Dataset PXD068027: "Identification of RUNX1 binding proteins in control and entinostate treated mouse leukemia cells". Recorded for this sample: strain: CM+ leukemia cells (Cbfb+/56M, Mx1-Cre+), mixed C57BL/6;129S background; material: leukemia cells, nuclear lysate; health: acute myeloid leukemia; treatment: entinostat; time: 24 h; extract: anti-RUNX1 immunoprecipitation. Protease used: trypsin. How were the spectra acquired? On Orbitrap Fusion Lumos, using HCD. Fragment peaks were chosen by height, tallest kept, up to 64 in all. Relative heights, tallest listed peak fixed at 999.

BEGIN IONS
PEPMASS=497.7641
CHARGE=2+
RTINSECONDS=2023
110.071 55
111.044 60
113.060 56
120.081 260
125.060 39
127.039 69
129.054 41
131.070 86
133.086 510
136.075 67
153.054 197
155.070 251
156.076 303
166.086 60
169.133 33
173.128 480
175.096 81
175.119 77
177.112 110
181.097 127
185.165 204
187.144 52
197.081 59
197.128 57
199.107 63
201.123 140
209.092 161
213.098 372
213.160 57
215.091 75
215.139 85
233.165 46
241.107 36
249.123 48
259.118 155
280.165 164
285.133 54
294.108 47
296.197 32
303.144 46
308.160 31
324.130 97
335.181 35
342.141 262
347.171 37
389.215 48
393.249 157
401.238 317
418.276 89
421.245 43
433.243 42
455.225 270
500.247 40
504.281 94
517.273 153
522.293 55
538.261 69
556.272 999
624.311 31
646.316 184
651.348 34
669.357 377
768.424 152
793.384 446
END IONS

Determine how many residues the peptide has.
The peptide has 9 residues.

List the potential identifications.
EPVITLEGH
Estimated confidence: 0.99

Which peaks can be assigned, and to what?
{"156.076": "y1", "213.098": "y2", "342.141": "y3", "455.225": "y4", "556.272": "y5", "669.357": "y6", "335.181": "y6²⁺", "768.424": "y7", "433.243": "y8²⁺", "324.130": "y3-H2O", "538.261": "y5-H2O", "651.348": "y6-H2O", "209.092": "b2-H2O", "308.160": "b3-H2O", "421.245": "b4-H2O", "522.293": "b5-H2O", "199.107": "a2", "110.071": "imm H"}

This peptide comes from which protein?
Coronin-1A (Coro1a, O89053), residues 122 to 130; number of other genes with the same peptide: 1.

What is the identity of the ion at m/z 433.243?
What appears at m/z 433.243 is y8²⁺, namely the last 8 residues (PVITLEGH), charge 2+.